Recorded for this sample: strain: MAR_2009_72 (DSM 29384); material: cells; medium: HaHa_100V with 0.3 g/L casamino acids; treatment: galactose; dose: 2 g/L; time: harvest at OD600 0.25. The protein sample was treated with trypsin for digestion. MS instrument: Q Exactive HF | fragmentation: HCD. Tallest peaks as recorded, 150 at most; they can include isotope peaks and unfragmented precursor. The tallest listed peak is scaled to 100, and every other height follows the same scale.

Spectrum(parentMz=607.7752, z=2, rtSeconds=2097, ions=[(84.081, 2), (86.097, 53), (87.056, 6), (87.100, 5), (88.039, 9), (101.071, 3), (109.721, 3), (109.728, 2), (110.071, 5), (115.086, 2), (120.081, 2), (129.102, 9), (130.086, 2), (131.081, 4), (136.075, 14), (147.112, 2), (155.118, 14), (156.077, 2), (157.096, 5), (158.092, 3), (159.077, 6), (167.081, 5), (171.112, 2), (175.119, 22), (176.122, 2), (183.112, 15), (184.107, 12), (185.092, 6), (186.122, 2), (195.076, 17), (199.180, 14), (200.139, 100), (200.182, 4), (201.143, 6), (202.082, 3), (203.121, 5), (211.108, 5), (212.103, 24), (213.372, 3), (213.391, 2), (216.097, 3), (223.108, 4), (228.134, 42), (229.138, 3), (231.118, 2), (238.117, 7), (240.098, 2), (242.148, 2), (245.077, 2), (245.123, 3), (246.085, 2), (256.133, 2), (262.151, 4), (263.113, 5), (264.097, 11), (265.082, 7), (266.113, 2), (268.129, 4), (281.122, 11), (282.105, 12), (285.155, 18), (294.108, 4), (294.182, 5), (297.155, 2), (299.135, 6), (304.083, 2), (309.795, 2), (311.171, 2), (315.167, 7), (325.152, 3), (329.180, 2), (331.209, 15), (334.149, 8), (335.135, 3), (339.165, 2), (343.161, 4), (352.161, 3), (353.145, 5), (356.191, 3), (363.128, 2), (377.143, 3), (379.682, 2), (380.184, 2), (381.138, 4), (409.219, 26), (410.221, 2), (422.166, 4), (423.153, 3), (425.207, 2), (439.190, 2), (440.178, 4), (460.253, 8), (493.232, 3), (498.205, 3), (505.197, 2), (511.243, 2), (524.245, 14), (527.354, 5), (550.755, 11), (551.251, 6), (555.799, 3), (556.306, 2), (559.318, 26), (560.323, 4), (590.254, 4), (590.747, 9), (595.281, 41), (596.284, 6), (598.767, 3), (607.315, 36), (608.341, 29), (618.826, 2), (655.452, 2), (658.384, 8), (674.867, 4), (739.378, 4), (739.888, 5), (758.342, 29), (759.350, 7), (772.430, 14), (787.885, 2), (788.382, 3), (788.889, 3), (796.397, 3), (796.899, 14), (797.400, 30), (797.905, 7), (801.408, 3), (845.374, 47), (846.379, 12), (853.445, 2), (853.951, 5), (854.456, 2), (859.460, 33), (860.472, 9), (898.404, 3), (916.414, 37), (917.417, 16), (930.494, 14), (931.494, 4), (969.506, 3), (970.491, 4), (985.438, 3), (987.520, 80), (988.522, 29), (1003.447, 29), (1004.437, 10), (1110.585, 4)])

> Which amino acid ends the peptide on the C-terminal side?
That is arginine (R).

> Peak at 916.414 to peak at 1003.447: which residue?
With a residue mass of 87.032, serine (S) matches the gap of 87.033.

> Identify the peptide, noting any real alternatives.
NPSASYADFSR
Conf.: almost certain

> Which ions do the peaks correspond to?
a1: 87.056
imm D: 88.039
imm F: 120.081
imm Y: 136.075
y1-NH3: 158.092
y1: 175.119
y1 isotope: 176.122
a2: 184.107
b2-NH3: 195.076
b2: 212.103
y2-NH3: 245.123
y2: 262.151
b3-H2O: 281.122
b3-NH3: 282.105
b3: 299.135
internal PSAS: 343.161
b4-H2O: 352.161
b4-NH3: 353.145
y3: 409.219
y3 isotope: 410.221
b5-H2O: 439.190
b5-NH3: 440.178
y4: 524.245
y10 2+: 550.755
y10 2+ isotope: 551.251
y5: 595.281
y5 isotope: 596.284
precursor-H2O 2+: 598.767
y6: 758.342
y6 isotope: 759.350
y7: 845.374
y7 isotope: 846.379
y8-H2O: 898.404
y8: 916.414
y8 isotope: 917.417
y9-H2O: 985.438
y9: 1003.447
Probable co-eluting peptide: NLGASNVVEGVR/2 at m/z 607.83, with b2 228.134, b3 285.155, y3 331.209, b4 356.191, y4 460.253, y5 559.318, y6 658.384, y7 772.430, y8 859.460, y9 930.494, y10 987.520